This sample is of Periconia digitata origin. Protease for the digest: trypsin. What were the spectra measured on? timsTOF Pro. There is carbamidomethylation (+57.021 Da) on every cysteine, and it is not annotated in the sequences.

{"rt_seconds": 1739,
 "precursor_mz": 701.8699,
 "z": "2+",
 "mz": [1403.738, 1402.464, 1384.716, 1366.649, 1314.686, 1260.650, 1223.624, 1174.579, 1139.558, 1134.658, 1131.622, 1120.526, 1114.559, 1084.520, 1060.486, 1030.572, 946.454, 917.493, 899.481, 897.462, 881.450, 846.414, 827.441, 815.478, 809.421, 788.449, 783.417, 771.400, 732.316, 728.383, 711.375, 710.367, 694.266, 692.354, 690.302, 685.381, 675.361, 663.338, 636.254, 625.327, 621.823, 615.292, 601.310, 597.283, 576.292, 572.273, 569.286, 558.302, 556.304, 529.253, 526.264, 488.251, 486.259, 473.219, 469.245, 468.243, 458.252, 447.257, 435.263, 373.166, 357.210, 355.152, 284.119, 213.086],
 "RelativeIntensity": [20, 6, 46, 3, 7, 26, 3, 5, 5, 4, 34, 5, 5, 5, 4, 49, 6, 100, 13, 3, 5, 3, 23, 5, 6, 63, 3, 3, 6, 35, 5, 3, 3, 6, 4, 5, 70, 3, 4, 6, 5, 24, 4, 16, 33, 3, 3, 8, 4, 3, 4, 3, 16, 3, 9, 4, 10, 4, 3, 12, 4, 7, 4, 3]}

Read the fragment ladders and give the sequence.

The precursor ion at m/z 701.8699 carries charge 2+, so its neutral mass is 1401.725 Da.

y fragments, read from the C-terminus, starting with one water and one proton (19.018):
y 447.257: +428.239 = an unread stretch
y 576.292: +129.035 = E
y 675.361: +99.069 = V
y 788.449: +113.088 = L/I
y 917.493: +129.044 = E
y 1030.572: +113.079 = L/I
y 1131.622: +101.050 = T
y 1260.650: +129.028 = E
What remains between the final y ion and the whole peptide (MH+)? 142.08 = possibly A + A

b ions read from the N-terminal end; the starting point is a proton (1.007):
b 373.166: +372.159 = possibly W + W
b 486.259: +113.093 = L/I
b 615.292: +129.033 = E
b 728.383: +113.091 = L/I
b 827.441: +99.058 = V

Result: (142.08 Da)ETLELVE(428.239 Da), incomplete where a mass is shown. Each L may be isoleucine.

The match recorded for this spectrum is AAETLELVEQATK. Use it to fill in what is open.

AA weighs 142.074, for the gap of 142.08.
QATK weighs 428.238, for the gap of 428.239.
Whole peptide: calculated 1401.735 Da, measured 1401.725.

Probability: 99%
Fragment ions: 447.257 -> y4, 576.292 -> y5, 675.361 -> y6, 788.449 -> y7, 917.493 -> y8, 1030.572 -> y9, 1131.622 -> y10, 1260.650 -> y11, 373.166 -> b4, 486.259 -> b5, 615.292 -> b6, 728.383 -> b7, 827.441 -> b8, 899.481 -> y8-H2O, 621.823 -> y11-H2O²⁺, 1314.686 -> y12-NH3, 468.243 -> b5-H2O, 597.283 -> b6-H2O, 710.367 -> b7-H2O, 809.421 -> b8-H2O, 473.219 -> int ETLE